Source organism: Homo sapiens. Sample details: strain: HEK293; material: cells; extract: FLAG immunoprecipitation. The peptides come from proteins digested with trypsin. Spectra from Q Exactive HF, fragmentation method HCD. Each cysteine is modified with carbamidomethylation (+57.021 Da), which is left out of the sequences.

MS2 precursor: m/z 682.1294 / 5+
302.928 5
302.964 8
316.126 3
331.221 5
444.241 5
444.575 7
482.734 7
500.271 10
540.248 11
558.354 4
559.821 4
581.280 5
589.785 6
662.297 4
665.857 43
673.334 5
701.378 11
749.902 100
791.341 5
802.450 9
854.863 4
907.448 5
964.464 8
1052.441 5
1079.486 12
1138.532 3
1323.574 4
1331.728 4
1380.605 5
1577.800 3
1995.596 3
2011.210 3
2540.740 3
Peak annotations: int(GNSG) at 316.126, y12^3+ at 444.241, y12^3+ iso1 at 444.575, y14^3+ at 500.271, y10^2+ at 559.821, b12^2+ at 662.297, y12^2+ at 665.857, y13^2+ at 701.378, y14^2+ at 749.902, b15^2+ at 791.341, y7 at 802.450, b12 at 1323.574, b13 at 1380.605
Possible sequences:
1) SLADYRTEDSNAGNSGGNVPAPDSTKGSLKQNR 90%
Elemental formula: C138H224N46O55; Precursor mass error: -1.1 ppm; Share of listed intensity explained: 65%; Cleavages seen: 8 of 32; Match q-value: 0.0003; From protein: Golgin subfamily A member 3 (GOLGA3, Q08378); Position in protein: 245-277; Organism: Homo sapiens; Order taken from the database: S1-A12, N14-S15, G16-V19, P22-D23, S24-K26, G27-R33